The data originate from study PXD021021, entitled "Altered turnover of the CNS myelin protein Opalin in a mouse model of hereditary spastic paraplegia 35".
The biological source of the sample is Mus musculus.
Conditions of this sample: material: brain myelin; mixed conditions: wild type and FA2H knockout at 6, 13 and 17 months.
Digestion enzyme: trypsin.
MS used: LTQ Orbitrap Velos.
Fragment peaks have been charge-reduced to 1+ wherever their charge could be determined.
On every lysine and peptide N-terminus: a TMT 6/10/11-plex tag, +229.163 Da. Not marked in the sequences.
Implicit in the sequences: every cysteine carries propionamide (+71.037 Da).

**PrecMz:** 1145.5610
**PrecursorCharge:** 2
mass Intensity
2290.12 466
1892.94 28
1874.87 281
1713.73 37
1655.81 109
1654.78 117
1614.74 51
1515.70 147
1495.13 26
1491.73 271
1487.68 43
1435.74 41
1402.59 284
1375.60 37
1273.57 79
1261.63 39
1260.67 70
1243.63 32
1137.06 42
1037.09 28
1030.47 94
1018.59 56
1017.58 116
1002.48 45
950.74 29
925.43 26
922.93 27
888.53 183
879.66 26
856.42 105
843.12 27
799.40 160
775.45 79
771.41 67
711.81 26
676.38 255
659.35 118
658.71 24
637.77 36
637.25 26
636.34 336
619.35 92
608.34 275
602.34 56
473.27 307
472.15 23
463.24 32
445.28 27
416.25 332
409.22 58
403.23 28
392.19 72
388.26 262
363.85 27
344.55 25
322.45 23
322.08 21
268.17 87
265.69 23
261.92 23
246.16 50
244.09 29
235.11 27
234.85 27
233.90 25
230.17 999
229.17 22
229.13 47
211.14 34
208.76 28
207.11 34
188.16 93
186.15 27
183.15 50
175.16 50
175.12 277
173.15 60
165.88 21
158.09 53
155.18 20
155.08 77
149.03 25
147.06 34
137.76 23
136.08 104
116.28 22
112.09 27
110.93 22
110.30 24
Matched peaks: 175.12 (y1 +R); 246.16 (y2 +A); 409.22 (y3 +Y); 619.35 (y5 +PL); 676.38 (y6 +G); 775.45 (y7 +V); 888.53 (y8 +L); 1017.58 (y9 +E); 1260.67 (y11 +NE); 1491.73 (y13 +GC); 1654.78 (y14 +Y); 1874.87 (y16 +GY); 416.25 (b1 +W); 473.27 (b2 +G); 636.34 (b3 +Y); 799.40 (b4 +Y); 856.42 (b5 +G); 1030.47 (b6 +C); 1273.57 (b8 +NE); 1402.59 (b9 +E); 1515.70 (b10 +L); 1614.74 (b11 +V); 158.09 (y1-NH3); 229.13 (y2-NH3); 392.19 (y3-NH3); 602.34 (y5-NH3); 659.35 (y6-NH3); 1243.63 (y11-NH3); 388.26 (a1); 445.28 (a2); 608.34 (a3); 771.41 (a4); 1002.48 (a6); 1487.68 (a10); 1137.06 (prec-NH3²⁺); 2290.12 (prec); 155.08 (int. GP); 183.15 (int. PL-CO); 207.11 (int. YA-CO); 211.14 (int. PL); 235.11 (int. YA); 244.09 (int. NE); 268.17 (int. GPL); 112.09 (immonium R-NH3); 136.08 (immonium Y); 230.17 (tag ion)
Plausible peptides: {"WGYYGCNEELVGPLYAR": "almost certain"}
Mods: only the fixed ones; Calculated mass: 2289.1091 Da; Matched intensity: 83%; Cleavages seen: 14 of 16; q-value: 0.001; From protein: Contactin-associated protein 1 (Cntnap1, O54991); Position in protein: 21-37; Taxon: Mus musculus; Cleavage: one end was not made by the enzyme